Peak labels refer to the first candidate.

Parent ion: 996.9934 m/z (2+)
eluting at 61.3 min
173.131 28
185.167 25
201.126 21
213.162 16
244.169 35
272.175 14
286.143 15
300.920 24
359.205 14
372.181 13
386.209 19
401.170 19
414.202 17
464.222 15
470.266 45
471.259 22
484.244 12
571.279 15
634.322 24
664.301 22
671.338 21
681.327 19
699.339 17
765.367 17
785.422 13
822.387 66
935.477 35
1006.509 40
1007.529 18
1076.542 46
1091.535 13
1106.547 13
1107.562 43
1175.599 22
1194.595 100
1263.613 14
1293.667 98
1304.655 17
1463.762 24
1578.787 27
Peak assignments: 173.13 a2+; 201.13 b2+; 464.22 y4+; 664.30 y6+; 765.37 y14-H2O++; 1076.54 y10+; 1175.60 y11+; 1304.66 y12+
Candidate sequences: {"SISASNEEVGELIAEAMDK": "highly likely, 90%"}
Calculated monoisotopic mass: 1991.9358 Da
Share of listed intensity explained: 17%
Bonds covered: 6 of 18
Peptide ends: one end was not made by the enzyme
Stretches of unproven order: S1-I2, S3-E7, G10-I13, A14-E15, A16-K19

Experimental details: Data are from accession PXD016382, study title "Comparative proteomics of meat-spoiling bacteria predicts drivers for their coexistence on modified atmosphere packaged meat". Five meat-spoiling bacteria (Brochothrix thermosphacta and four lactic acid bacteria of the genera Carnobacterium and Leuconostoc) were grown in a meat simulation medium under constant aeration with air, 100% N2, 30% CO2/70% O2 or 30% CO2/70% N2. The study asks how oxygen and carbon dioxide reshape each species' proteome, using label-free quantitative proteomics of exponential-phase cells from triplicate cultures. Sample conditions: material: bacterial cells; medium: meat simulation medium; time: exponential growth phase. The protein sample was treated with trypsin for digestion. These are HCD spectra acquired on Q Exactive HF-X.